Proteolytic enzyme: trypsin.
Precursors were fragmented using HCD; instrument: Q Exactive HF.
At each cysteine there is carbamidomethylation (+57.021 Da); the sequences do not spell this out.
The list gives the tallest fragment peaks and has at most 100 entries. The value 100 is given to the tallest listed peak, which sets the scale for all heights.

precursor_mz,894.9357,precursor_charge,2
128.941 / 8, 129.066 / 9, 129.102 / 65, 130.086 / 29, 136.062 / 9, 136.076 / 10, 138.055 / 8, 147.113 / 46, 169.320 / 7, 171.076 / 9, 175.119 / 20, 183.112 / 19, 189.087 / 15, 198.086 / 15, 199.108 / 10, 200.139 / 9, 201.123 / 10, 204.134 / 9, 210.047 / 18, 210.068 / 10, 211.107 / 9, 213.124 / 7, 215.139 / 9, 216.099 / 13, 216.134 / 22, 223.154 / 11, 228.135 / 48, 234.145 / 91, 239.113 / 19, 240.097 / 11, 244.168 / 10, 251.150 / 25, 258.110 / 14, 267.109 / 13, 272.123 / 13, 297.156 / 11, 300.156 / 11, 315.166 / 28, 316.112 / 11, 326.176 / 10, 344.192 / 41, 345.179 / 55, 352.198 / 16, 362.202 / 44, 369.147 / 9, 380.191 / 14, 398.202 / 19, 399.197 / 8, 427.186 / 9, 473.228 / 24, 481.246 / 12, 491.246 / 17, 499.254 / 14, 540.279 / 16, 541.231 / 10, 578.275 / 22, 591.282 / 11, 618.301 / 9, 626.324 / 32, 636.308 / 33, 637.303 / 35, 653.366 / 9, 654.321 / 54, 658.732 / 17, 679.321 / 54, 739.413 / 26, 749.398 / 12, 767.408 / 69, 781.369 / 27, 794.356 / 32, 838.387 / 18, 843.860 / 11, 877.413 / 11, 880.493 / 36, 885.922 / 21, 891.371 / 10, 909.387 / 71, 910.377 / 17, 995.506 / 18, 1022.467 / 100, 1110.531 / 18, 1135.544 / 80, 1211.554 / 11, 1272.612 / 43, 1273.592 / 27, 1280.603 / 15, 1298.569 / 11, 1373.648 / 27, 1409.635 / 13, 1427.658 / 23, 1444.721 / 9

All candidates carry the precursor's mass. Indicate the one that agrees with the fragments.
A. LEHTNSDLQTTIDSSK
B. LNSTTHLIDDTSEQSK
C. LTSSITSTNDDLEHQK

Candidate B, LNSTTHLIDDTSEQSK. The matched b and y ions number 5 for A, 22 for B and 3 for C.

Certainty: almost certain, 99%
Interpreted peaks: y1 = 147.113 | y2 = 234.145 | y3 = 362.202 | y4 = 491.246 | y5 = 578.275 | y6 = 679.321 | y7 = 794.356 | y8 = 909.387 | y9 = 1022.467 | y10 = 1135.544 | y11 = 1272.612 | y12 = 1373.648 | y14²⁺ = 781.369 | y15²⁺ = 838.387 | b2 = 228.135 | b3 = 315.166 | b6 = 654.321 | b7 = 767.408 | b8 = 880.493 | b9 = 995.506 | b10 = 1110.531 | b13 = 1427.658 | y1-H2O = 129.102 | y1-NH3 = 130.086 | y2-H2O = 216.134 | y3-H2O = 344.192 | y3-NH3 = 345.179 | y4-H2O = 473.228 | y8-H2O = 891.371 | b2-NH3 = 211.107 | b3-H2O = 297.156 | b4-H2O = 398.202 | b5-H2O = 499.254 | b6-H2O = 636.308 | b6-NH3 = 637.303 | b7-H2O = 749.398 | b12-H2O = 1280.603 | b13-H2O = 1409.635 | a2 = 200.139 | a6 = 626.324 | a7 = 739.413 | precursor-H2O²⁺ = 885.922 | int. ST-H2O = 171.076 | int. ST = 189.087 | int. QS-H2O = 198.086 | int. QS = 216.099 | int. HL-CO = 223.154 | int. TH = 239.113 | int. EQ-H2O = 240.097 | int. HL = 251.150 | int. EQ = 258.110 | int. THL = 352.198